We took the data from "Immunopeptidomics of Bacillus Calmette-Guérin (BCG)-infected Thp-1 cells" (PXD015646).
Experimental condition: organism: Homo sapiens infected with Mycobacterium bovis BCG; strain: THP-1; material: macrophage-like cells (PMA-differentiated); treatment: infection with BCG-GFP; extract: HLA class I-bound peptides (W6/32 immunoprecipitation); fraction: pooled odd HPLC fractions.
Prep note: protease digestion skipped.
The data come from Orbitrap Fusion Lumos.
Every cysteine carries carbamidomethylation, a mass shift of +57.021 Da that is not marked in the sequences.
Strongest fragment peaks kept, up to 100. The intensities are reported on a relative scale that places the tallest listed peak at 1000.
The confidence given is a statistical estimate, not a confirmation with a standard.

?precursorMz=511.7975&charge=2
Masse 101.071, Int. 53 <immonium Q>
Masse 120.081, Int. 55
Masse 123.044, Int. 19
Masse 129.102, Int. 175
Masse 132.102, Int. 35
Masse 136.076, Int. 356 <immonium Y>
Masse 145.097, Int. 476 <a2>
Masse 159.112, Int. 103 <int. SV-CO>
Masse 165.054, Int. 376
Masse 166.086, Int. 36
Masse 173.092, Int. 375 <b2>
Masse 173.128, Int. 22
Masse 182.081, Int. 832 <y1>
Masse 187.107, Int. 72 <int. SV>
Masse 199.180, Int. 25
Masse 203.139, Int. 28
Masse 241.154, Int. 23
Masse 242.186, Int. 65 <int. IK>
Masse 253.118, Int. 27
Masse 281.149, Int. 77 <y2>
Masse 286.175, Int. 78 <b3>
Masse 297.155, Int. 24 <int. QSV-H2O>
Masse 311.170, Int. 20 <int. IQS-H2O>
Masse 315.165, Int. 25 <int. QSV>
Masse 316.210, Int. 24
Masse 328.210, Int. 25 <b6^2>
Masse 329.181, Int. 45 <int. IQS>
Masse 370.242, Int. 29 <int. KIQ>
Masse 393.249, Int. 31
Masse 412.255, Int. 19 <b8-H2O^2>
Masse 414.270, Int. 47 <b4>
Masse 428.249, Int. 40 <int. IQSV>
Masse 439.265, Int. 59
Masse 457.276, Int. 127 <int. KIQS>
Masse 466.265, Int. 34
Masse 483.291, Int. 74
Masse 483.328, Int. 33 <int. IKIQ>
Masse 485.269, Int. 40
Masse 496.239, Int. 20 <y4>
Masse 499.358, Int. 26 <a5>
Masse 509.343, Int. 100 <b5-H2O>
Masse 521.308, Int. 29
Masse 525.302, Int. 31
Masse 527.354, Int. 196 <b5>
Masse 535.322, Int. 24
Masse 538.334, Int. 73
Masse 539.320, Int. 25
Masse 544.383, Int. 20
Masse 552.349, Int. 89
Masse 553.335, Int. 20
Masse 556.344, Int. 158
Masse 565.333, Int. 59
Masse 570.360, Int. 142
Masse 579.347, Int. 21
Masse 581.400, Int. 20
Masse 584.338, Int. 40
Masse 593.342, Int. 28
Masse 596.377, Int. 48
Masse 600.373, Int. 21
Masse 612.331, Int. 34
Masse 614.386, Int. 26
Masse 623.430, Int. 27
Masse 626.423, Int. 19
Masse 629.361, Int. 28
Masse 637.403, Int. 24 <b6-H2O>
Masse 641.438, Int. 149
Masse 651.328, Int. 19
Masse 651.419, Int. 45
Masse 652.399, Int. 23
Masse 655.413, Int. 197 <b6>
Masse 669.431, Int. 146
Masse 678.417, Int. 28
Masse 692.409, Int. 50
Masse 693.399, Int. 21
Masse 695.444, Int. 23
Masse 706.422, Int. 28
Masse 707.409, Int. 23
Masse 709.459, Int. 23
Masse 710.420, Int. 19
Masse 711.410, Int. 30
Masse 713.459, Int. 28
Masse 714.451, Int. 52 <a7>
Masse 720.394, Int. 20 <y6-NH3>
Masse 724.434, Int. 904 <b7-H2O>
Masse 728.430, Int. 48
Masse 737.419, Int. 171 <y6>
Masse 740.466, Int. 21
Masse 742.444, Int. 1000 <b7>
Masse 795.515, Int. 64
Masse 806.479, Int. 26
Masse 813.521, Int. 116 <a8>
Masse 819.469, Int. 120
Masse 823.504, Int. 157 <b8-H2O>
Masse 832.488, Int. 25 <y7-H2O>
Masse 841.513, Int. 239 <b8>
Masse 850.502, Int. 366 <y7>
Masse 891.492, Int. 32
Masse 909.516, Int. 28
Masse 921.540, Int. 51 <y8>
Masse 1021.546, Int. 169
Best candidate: TAIKIQSVY
Probability: 99%
Modifications: none | Formula: C47H79N11O14 | Intensity explained: 67% | Bonds covered: 8 of 8 | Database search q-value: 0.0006 | Observed mass: 1021.580 Da | Residues whose order the peaks leave open: none